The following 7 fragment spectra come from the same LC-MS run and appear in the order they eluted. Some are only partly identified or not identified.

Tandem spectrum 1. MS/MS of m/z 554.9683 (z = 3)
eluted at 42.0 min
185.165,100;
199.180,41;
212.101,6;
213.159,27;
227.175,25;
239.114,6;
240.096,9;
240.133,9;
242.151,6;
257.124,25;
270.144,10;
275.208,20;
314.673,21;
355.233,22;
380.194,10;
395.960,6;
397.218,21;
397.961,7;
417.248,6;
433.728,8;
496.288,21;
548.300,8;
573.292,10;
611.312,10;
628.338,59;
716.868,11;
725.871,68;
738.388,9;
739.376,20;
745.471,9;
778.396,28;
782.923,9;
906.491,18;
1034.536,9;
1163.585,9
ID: VISSIEQKTEGSEKK 0.99
Molecular formula: C70H123N19O27; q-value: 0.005; Order taken from the database: V1-I2, S3-I5, T9-E10, G11-E13
Annotated peaks:
| m/z | ion |
|---|---|
| 185.165 | a2+ |
| 213.159 | b2+ |
| 275.208 | y2+ |
| 548.300 | y5+ |
| 573.292 | y10-H2O++ |
| 716.868 | y13-H2O++ |
| 725.871 | y13++ |
| 778.396 | y7+ |
| 906.491 | y8+ |
| 1034.536 | y9+ |
| 1163.585 | y10+ |

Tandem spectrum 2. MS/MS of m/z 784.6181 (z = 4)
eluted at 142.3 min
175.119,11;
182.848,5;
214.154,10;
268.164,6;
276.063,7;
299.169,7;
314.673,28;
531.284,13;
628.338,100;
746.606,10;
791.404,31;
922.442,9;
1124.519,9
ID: C(cam)DVDIRKDLYANTVM(ox)SGGTTMYPGIADR 0.85
Molecular formula: C131H211N37O46S3; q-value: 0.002; Order taken from the database: C1-D2, V3-T20, G24-D27
Annotated peaks:
| m/z | ion |
|---|---|
| 175.119 | y1+ |
| 268.164 | int. PGI |
| 276.063 | b2+ |
| 314.673 | y6++ |
| 531.284 | y5+ |
| 628.338 | y6+ |
| 791.404 | y7+ |
| 922.442 | y8+ |

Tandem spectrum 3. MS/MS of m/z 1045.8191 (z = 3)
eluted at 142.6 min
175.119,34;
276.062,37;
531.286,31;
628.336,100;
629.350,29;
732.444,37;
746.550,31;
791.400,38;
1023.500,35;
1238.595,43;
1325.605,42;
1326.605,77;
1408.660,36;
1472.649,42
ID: C(cam)DVDIRKDLYANTVM(ox)SGGTTMYPGIADR 0.90
Molecular formula: C131H211N37O46S3; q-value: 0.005; Order taken from the database: C1-D2, V3-V14, G17-T19, T20-M21, G24-D27
Annotated peaks:
| m/z | ion |
|---|---|
| 175.119 | y1+ |
| 276.062 | b2+ |
| 531.286 | y5+ |
| 628.336 | y6+ |
| 791.400 | y7+ |
| 1023.500 | y9+ |
| 1238.595 | y12+ |
| 1325.605 | y13+ |
| 1472.649 | y14+ |

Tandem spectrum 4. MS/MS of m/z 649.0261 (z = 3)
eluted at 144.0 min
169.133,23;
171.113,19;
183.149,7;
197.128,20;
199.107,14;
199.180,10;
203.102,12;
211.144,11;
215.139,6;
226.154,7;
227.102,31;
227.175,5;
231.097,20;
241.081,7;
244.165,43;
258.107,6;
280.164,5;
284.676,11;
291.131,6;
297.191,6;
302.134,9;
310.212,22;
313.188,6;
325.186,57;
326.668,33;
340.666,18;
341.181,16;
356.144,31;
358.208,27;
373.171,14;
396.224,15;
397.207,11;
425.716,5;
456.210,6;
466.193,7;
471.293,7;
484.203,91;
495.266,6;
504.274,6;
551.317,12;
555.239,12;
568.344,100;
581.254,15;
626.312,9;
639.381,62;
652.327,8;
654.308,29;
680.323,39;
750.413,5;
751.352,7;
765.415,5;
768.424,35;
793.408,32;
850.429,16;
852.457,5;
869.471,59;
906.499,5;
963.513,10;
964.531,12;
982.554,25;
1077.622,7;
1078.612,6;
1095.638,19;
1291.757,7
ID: VAPEEQPVLLTEAPLNPK 0.99
Molecular formula: C88H145N21O28; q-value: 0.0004; Order taken from the database: V1-A2, P3-E4, E5-Q6, P7-V8, P17-K18
Annotated peaks:
| m/z | ion |
|---|---|
| 169.133 | int. PV-CO |
| 171.113 | b2+ |
| 183.149 | int. PL-CO |
| 197.128 | int. PV |
| 199.107 | int. PE-CO |
| 199.180 | int. LL-CO |
| 203.102 | int. TE-CO |
| 211.144 | int. PL |
| 215.139 | int. LT |
| 226.154 | y2-H2O+ |
| 227.102 | int. PE |
| 227.175 | int. LL |
| 231.097 | int. TE |
| 244.165 | y2+ |
| 258.107 | int. EQ |
| 284.676 | y5++ |
| 302.134 | int. TEA |
| 310.212 | int. PVL |
| 325.186 | int. QPV |
| 341.181 | y3-NH3+ |
| 356.144 | int. PEE |
| 358.208 | y3+ |
| 396.224 | int. APLN |
| 397.207 | b4+ |
| 471.293 | y4+ |
| 484.203 | int. PEEQ |
| 551.317 | y5-NH3+ |
| 568.344 | y5+ |
| 581.254 | int. PEEQP |
| 626.312 | a6+ |
| 639.381 | y6+ |
| 654.308 | b6+ |
| 680.323 | int. PEEQPV |
| 750.413 | y7-H2O+ |
| 768.424 | y7+ |
| 850.429 | b8+ |
| 869.471 | y8+ |
| 963.513 | b9+ |
| 982.554 | y9+ |
| 1077.622 | y10-H2O+ |
| 1078.612 | y10-NH3+ |
| 1095.638 | y10+ |
| 1291.757 | y12+ |

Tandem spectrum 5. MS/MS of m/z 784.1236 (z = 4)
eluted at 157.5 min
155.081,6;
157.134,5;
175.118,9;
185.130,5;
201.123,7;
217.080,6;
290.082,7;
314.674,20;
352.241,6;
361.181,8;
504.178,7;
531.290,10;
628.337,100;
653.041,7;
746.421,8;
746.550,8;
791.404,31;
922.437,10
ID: C(cam)DIDIRKDLFANTVM(ox)SGGTTMYPGIADR 0.80; else C(cam)DIDIRKDLFANTVMSGGTTM(ox)YPGIADR 0.10
The peaks do not settle the modification site.
Annotated peaks (top candidate):
| m/z | ion |
|---|---|
| 155.081 | int. PG |
| 157.134 | int. IA-CO |
| 175.118 | y1+ |
| 185.130 | int. IA |
| 201.123 | int. TV |
| 314.674 | y6++ |
| 361.181 | y3+ |
| 504.178 | b4+ |
| 531.290 | y5+ |
| 628.337 | y6+ |
| 791.404 | y7+ |
| 922.437 | y8+ |

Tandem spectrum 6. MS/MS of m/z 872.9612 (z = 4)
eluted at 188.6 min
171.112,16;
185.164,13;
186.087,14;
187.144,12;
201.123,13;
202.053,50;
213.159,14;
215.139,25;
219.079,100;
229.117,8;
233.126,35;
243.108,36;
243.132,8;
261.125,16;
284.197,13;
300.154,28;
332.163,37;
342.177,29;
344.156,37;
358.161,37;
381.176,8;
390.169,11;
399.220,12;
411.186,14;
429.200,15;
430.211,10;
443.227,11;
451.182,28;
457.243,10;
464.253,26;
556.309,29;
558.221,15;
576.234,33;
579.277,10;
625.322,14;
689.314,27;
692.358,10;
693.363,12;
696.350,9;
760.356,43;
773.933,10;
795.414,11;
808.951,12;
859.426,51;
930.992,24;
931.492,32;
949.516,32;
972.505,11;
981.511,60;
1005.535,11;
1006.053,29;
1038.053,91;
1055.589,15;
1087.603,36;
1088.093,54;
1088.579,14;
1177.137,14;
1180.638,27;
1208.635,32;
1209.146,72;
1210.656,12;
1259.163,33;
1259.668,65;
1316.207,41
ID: AM(ox)LEDIAVLTGGQVITEDAGLKLENAKLDM(ox)LGK 0.99
Molecular formula: C150H258N38O52S2; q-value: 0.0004; Order taken from the database: A1-M2, E4-D5, G11-Q13, E17-D18, A19-E24, N25-K27, M30-K33
Annotated peaks:
| m/z | ion |
|---|---|
| 219.079 | b2+ |
| 243.108 | int. GGQ |
| 284.197 | int. IAV |
| 300.154 | int. DIA |
| 332.163 | b3+ |
| 342.177 | int. GGQV |
| 344.156 | int. TGGQ |
| 358.161 | int. LED |
| 390.169 | int. M(ox)LE |
| 399.220 | int. DIAV |
| 429.200 | int. EDIA |
| 443.227 | int. ENAK |
| 464.253 | y4+ |
| 558.221 | b5-H2O+ |
| 576.234 | b5+ |
| 579.277 | y5+ |
| 689.314 | b6+ |
| 692.358 | y6+ |
| 696.350 | b7-CH4SO+ |
| 760.356 | b7+ |
| 808.951 | y15++ |
| 859.426 | b8+ |
| 930.992 | y17++ |
| 931.492 | y17++ iso1 |
| 949.516 | y18-CH4SO++ |
| 972.505 | b9+ |
| 981.511 | y18++ |
| 1005.535 | y9+ |
| 1006.053 | y19-CH4SO++ |
| 1038.053 | y19++ |
| 1055.589 | y20-CH4SO++ |
| 1087.603 | y20++ |
| 1208.635 | y23++ |
| 1209.146 | y23++ iso1 |
| 1259.163 | y24++ |
| 1259.668 | y24++ iso1 |

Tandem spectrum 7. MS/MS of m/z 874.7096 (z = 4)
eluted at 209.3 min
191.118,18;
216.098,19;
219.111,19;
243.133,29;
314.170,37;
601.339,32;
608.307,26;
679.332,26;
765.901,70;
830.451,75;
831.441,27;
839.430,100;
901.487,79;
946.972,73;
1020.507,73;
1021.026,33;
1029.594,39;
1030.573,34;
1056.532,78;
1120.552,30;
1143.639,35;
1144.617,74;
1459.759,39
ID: IKLELAQFAELEAFSQFASDLDKATQNQLAR 0.90
Molecular formula: C156H247N41O50; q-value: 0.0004; Order taken from the database: I1-E10, E12-A13, S15-Q16, S19-L21, T25-Q26, N27-R31
Annotated peaks:
| m/z | ion |
|---|---|
| 191.118 | int. FA-CO |
| 216.098 | int. SQ |
| 219.111 | int. FA |
| 243.133 | int. LE |
| 314.170 | int. ELA |
| 601.339 | y5+ |
| 765.901 | y14++ |
| 830.451 | y7+ |
| 839.430 | y15++ |
| 901.487 | y8+ |
| 946.972 | y17++ |
| 1020.507 | y18++ |
| 1029.594 | y9+ |
| 1120.552 | y20++ |
| 1143.639 | b10+ |
| 1144.617 | y10+ |
| 1459.759 | y13+ |

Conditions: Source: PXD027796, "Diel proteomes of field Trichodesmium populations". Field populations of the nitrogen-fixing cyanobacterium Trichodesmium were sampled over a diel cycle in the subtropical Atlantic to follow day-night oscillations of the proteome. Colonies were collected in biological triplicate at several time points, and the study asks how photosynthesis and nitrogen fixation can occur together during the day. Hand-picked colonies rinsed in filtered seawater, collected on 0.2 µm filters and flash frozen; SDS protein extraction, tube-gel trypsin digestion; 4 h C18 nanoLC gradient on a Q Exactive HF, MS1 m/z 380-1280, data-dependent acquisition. The proteins had been digested by trypsin. The spectra were recorded on Q Exactive HF.